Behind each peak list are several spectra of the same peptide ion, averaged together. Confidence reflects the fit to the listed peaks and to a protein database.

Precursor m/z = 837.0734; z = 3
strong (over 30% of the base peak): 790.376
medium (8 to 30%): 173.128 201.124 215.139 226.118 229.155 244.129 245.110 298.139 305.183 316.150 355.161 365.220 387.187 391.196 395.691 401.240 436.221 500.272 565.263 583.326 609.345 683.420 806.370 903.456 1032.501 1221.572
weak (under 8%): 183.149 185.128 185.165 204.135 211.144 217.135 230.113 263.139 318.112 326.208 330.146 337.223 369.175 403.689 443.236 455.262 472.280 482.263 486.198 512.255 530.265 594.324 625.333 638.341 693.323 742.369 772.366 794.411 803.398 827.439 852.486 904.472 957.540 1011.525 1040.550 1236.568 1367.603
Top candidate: LSDIAPTMLSLMGM(+15.99)EIPQEMTGK (prob. 90%) or LSDIAPTMLSLM(+15.99)GMEIPQEMTGK (prob. 5%)
The site of the modification is ambiguous.
Mods: oxidation on M14; Molecular formula: C106H181N25O36S4; Stretches of unproven order: L1-S2, I4-A5, P6-L11, G13-M14, G22-K23
Explained peaks for the first candidate: 173.13 (a2), 183.15 (int. IP-CO), 185.13 (int. IA), 201.12 (b2), 204.14 (y2), 211.14 (int. IP), 226.12 (int. PQ), 298.14 (b3-H2O), 305.18 (y3), 316.15 (b3), 330.15 (int. PTM), 355.16 (int. PQE), 387.19 (int. SDIA), 395.69 (y7++), 436.22 (y4), 443.24 (int. PTML), 472.28 (a5), 482.26 (b5-H2O), 486.20 (int. PQEM), 500.27 (b5), 530.27 (int. PTMLS), 565.26 (y5), 693.32 (y6), 772.37 (y7-H2O), 790.38 (y7), 903.46 (y8), 904.47 (y8 isotope), 1011.53 (b10-H2O), 1032.50 (y9), 1236.57 (y11), 1367.60 (y12)

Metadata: In terms of species, the sample is from Escherichia coli. For these spectra the fragmentation method was HCD.